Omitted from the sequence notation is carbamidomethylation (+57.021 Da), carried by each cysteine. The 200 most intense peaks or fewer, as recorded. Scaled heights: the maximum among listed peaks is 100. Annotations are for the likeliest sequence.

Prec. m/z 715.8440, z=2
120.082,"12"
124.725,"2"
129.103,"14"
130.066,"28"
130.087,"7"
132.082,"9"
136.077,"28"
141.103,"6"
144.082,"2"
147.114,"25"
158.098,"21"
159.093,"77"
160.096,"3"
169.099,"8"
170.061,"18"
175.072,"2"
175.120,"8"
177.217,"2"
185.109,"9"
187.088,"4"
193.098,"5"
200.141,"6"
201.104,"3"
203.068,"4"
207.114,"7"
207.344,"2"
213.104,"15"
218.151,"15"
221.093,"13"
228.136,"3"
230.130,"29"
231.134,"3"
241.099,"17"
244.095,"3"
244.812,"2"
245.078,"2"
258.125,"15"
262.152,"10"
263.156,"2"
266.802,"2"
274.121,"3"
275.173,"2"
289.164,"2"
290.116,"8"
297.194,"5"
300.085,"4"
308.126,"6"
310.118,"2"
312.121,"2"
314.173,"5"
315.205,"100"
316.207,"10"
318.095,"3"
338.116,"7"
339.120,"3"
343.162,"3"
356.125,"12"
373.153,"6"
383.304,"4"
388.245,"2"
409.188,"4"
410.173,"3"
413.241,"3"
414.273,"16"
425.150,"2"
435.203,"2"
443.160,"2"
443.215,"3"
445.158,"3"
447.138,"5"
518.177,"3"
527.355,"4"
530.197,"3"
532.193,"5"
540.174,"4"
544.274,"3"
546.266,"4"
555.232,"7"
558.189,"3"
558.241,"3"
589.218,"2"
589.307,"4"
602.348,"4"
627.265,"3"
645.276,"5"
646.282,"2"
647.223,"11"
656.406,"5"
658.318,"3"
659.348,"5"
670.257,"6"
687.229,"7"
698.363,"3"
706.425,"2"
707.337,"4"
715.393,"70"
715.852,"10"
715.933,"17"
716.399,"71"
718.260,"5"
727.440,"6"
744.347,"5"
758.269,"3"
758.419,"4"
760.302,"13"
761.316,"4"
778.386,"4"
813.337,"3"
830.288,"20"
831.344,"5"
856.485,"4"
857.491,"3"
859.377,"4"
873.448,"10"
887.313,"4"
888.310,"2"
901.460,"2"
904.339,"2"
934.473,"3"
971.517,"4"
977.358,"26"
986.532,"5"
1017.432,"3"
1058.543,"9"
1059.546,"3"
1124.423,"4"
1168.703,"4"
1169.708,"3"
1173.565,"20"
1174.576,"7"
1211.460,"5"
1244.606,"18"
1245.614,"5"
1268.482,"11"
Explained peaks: 147.11 y1 +K, 218.15 y2 +A, 315.21 y3 +P, 414.27 y4 +V, 527.36 y5 +L, 656.41 y6 +E, 727.44 y7 +A, 856.49 y8 +E, 971.52 y9 +D, 1058.54 y10 +S, 1173.57 y11 +D, 1244.61 y12 +A, 258.13 b2 +WA, 373.15 b3 +D, 904.34 b8, 1017.43 b9 +L, 129.10 y1-H2O, 130.09 y1-NH3, 200.14 y2-H2O, 297.19 y3-H2O, 230.13 a2, 707.34 parent-NH3 2+, 715.85 parent 2+, 300.09 internal DSD-H2O, 314.17 internal AEL, 318.10 internal DSD, 413.24 internal AELV, 443.22 internal EAEL, 445.16 internal DEAE, 447.14 internal DSDE, 159.09 immonium W, 160.10 immonium W iso1, 231.13 a2 iso1, 316.21 y3 iso1, 857.49 y8 iso1, 1059.55 y10 iso1, 1174.58 y11 iso1, 1245.61 y12 iso1
Proposed sequence: WADSDEAELVPAK [0.99]
Molecular formula: C63H95N15O23
Bond coverage: 12 of 12
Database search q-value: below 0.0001
Species: Trichoplusia ni
Precursor neutral mass: 1429.673 Da

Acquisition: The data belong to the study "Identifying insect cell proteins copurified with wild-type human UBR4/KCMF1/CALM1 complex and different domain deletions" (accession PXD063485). Sample origin: Trichoplusia ni. Enzymatic digestion was performed using trypsin. MS/MS on Orbitrap Exploris 480, fragmentation by HCD.